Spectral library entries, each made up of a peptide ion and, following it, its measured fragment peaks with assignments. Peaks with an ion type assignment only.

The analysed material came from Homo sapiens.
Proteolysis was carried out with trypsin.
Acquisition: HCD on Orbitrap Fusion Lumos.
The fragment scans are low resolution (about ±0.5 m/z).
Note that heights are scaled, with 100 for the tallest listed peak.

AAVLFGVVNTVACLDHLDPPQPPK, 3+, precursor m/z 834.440
235.08 ... 11 = y4 2+ / 242.13 ... 70 = b3 / 244.08 ... 19 = y2 / 323.20 ... 14 = y3-H2O / 327.19 ... 12 = a4 / 341.14 ... 81 = y3
355.19 ... 25 = b4 / 451.15 ... 12 = y4-H2O / 663.31 ... 100 = y6 / 664.28 ... 35 = y6 13C / 737.36 ... 14 = b15 2+ / 816.19 ... 26 = y15 2+
873.14 ... 32 = y16 2+ / 922.56 ... 29 = y17 2+ / 972.04 ... 21 = y18 2+ / 1000.66 ... 32 = y19 2+ / 1074.47 ... 26 = y20 2+ / 1130.98 ... 13 = y21 2+
1143.41 ... 13 = y10 / 1430.58 ... 15 = y13 / 1431.62 ... 17 = y13 13C
Conf.: 0.90